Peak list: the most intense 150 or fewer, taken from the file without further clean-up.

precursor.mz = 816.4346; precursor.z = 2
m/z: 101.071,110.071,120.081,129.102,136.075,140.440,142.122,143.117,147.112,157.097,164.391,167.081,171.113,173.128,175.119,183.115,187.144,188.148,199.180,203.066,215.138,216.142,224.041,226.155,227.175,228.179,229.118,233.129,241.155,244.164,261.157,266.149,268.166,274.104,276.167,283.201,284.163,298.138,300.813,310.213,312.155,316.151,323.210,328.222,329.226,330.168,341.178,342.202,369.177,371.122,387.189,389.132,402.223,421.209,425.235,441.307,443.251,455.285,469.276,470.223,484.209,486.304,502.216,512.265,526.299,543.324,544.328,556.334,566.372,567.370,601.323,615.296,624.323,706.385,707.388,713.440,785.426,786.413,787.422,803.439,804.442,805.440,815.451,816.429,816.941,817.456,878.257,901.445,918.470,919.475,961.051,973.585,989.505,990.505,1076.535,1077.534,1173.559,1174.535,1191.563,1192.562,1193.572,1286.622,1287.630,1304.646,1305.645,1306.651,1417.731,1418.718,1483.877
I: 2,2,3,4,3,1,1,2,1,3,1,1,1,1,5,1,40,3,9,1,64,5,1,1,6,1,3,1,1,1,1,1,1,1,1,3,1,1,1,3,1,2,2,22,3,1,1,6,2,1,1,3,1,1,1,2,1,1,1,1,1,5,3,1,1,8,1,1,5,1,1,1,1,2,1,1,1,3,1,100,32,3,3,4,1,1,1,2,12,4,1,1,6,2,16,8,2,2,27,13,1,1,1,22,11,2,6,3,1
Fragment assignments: 175.119 y(1) | 276.167 y(2) | 486.304 y(4) | 543.324 y(5) | 706.385 y(6) | 803.439 y(7) | 402.223 y(7)++ | 918.470 y(8) | 989.505 y(9) | 1076.535 y(10) | 1191.563 y(11) | 1304.646 y(12) | 1417.731 y(13) | 215.138 b(2) | 328.222 b(3) | 441.307 b(4) | 556.334 b(5) | 469.276 y(4)-NH3 | 526.299 y(5)-NH3 | 785.426 y(7)-H2O | 786.413 y(7)-NH3 | 901.445 y(8)-NH3 | 1173.559 y(11)-H2O | 1174.535 y(11)-NH3 | 310.213 b(3)-H2O | 187.144 a(2) | 816.429 precursor++ | 199.180 internal LI-CO | 203.066 internal DS | 227.175 internal LI | 229.118 internal LD | 268.166 internal GPL | 274.104 internal DSA | 298.138 internal LDS-H2O | 316.151 internal LDS | 342.202 internal ILD | 387.189 internal LDSA | 389.132 internal DSAD | 455.285 internal LILD | 136.075 imm Y | 188.148 a(2) isotope | 216.142 b(2) isotope | 228.179 internal LI isotope | 329.226 b(3) isotope | 544.328 y(5) isotope | 707.388 y(6) isotope | 787.422 y(7)-NH3 isotope | 804.442 y(7) isotope | 805.440 y(7) 2nd isotope | 919.475 y(8) isotope | 990.505 y(9) isotope | 1077.534 y(10) isotope | 1192.562 y(11) isotope | 1193.572 y(11) 2nd isotope | 1305.645 y(12) isotope | 1306.651 y(12) 2nd isotope
Likeliest peptide: TLILDSADPYGPLTR (0.99)
Formula: C73H118N18O24 | Calculated monoisotopic mass: 1630.8566 Da | Share of listed intensity explained: 87% | Bonds covered: 12 of 14 | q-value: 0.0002 | Precursor neutral mass: 1630.855 Da | Order not fixed by the main ion series: T1-L2, P12-L13

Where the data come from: Cleaved with trypsin. Tandem mass spectra were obtained on Q Exactive HF.